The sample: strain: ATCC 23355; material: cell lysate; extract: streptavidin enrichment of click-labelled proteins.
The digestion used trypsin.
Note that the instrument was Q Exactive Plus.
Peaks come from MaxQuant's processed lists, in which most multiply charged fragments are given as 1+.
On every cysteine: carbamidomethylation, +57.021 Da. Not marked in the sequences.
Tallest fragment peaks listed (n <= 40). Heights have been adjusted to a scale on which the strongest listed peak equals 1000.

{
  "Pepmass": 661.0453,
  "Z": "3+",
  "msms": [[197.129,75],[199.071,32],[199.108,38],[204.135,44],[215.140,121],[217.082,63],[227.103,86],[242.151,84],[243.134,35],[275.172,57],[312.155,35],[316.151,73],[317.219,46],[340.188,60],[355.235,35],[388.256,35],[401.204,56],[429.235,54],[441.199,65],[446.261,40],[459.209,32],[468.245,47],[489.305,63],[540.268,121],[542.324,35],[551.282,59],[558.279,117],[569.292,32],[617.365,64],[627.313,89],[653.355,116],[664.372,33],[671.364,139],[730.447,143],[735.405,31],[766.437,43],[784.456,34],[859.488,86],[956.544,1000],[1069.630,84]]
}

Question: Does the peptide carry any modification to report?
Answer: Nope.

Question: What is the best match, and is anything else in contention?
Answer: EISEVLLQLPELQTIAGK - 99%

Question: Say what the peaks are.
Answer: y2 at 204.135, y3 at 275.172, y4 at 388.256, y5 at 489.305, y6 at 617.365, y7 at 730.447, y8 at 859.488, y9 at 956.544, y10 at 1069.630, b2 at 243.134, b4 at 459.209, b5 at 558.279, b6 at 671.364, b3-H2O at 312.155, b4-H2O at 441.199, b5-H2O at 540.268, b6-H2O at 653.355, b7-H2O at 766.437, a2 at 215.140, SE-H2O internal at 199.071, PE-CO internal at 199.108, SE internal at 217.082, PE internal at 227.103, LQ internal at 242.151, SEV internal at 316.151, LPE internal at 340.188, LLQ internal at 355.235, ISEV internal at 429.235, QLPE internal at 468.245, PELQT internal at 569.292

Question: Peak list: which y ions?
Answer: y2, y3, y4, y5, y6, y7, y8, y9 and y10.

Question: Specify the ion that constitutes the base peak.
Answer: m/z 956.544 corresponds to y9, i.e. the last 9 residues (PELQTIAGK), charge 1+.